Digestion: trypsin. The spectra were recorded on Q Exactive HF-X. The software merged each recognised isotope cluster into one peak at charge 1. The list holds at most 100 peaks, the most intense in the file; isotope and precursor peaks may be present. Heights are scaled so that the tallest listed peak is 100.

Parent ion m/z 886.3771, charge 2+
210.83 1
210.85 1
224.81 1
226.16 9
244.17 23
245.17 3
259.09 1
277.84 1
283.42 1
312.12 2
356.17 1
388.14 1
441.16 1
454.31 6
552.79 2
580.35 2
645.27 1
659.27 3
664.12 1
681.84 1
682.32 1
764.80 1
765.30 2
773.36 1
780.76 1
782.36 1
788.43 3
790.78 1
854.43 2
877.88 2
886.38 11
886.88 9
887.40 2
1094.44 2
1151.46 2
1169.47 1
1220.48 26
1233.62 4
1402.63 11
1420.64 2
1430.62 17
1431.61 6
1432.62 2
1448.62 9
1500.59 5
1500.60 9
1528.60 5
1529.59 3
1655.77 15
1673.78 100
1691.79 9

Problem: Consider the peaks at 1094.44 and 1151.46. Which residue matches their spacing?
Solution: Measured gap 57.02 versus residue mass 57.02: a match to glycine (G).

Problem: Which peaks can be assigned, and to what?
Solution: y2 at 244.17, y4 at 454.31, b3 at 312.12, b4 at 441.16, b9 at 1094.44, b10 at 1151.46, b13 at 1528.60, b13²⁺ at 764.80, y2-H2O at 226.16, y6-H3PO4 at 580.35, y10-H3PO4²⁺ at 552.79, y11-H3PO4 at 1233.62, y12-H3PO4²⁺ at 681.84, b11-H3PO4 at 1220.48, b12-H3PO4²⁺ at 659.27, b13-H3PO4 at 1430.62, a13 at 1500.60, prec²⁺ at 886.38, int(EEE) at 388.14, y2+i at 245.17, b13²⁺+i at 765.30, prec²⁺+i at 886.88, b13-H3PO4+i at 1431.61, b13-H3PO4+2i at 1432.62, b13+i at 1529.59

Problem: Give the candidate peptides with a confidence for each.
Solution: [-17.0265]-QAEEEC[+57.0215]AHRGS[+79.9663]PLPK
Confidence: confident

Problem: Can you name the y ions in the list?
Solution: y2 and y4.

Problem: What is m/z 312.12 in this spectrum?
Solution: The ion at m/z 312.12 is b3, corresponding to the first 3 residues (QAE), charge 1+.

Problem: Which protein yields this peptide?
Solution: Deoxynucleotidyltransferase terminal-interacting protein 1 (DNTTIP1, Q9H147), residues 151 to 165.

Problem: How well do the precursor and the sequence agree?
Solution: The deviation from the calculated m/z of 886.3771 is 0.0 ppm.